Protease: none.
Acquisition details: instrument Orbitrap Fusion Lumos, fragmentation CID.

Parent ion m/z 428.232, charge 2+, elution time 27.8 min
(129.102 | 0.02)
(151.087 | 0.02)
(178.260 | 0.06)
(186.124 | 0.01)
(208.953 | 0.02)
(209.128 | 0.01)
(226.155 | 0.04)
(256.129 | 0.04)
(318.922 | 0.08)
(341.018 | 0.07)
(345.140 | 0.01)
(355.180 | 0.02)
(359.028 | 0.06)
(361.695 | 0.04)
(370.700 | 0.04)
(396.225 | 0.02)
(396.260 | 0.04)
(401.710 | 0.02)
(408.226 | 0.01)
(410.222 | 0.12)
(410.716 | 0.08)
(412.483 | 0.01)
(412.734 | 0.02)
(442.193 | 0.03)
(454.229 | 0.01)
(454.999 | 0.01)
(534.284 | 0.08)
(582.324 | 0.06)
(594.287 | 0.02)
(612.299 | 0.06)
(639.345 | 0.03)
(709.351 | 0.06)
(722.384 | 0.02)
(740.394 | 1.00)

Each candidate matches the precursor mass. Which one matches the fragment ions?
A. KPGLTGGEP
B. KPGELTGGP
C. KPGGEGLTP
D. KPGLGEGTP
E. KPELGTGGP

(D)

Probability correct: 0.98
Fragment annotation: 209.128 = b2-17; 226.155 = b2; 256.129 = y3-18; 345.140 = internal-GEGT; 361.695 = b8-18^2; 370.700 = b8^2; 396.260 = b4; 442.193 = y5-18; 454.229 = internal-PGLGE; 582.324 = b6; 612.299 = y7-18; 639.345 = b7; 709.351 = y8-18; 722.384 = b8-18; 740.394 = b8